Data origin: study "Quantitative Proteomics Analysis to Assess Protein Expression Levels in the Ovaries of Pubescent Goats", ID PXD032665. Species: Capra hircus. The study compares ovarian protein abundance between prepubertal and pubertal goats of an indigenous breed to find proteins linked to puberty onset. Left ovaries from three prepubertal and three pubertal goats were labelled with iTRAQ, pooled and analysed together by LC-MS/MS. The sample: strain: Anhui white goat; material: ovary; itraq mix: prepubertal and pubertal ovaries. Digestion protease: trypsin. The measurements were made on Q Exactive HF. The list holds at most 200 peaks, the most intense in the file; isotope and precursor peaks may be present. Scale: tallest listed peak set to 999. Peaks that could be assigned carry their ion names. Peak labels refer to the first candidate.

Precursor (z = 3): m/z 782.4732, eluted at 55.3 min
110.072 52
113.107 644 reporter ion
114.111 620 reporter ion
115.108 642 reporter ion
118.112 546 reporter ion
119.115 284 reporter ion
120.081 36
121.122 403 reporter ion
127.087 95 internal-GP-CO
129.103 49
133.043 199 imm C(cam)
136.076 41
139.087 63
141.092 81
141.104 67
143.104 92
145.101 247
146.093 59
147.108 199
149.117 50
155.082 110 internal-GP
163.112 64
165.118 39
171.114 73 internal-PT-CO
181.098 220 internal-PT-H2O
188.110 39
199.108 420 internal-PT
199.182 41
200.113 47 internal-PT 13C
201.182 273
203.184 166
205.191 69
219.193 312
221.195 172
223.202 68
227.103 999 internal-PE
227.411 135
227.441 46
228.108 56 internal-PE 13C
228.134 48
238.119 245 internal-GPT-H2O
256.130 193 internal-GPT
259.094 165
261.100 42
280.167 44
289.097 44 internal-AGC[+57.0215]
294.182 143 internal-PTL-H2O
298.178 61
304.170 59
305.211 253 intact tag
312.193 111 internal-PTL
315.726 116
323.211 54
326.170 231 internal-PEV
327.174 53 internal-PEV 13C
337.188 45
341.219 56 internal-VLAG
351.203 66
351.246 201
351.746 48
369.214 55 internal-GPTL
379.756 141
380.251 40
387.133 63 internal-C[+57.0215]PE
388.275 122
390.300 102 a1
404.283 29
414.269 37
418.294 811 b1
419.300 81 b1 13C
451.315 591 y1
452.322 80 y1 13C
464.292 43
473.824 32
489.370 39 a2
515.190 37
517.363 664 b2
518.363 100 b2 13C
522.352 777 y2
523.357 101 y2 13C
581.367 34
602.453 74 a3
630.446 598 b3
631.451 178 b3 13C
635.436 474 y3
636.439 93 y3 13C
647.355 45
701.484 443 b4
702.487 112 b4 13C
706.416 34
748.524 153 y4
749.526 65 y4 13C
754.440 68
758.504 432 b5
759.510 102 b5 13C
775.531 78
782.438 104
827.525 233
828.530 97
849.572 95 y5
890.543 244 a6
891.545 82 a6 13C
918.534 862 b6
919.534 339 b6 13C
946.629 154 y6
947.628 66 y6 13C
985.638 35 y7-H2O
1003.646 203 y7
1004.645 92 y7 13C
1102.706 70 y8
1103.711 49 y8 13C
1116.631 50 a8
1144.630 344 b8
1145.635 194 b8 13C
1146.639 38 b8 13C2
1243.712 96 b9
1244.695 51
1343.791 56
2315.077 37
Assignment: [+304.2054]-IVLAGC[+57.0215]PEVVGPTLLAK[+304.2054] 0.99
Elemental formula: C93[13C]14H185N25[15N]2O28S
Monoisotopic mass: 2344.4013 Da
Precursor error: -1.5 ppm
Bonds covered: 15 of 16
Residues the ladder does not order: P7-E8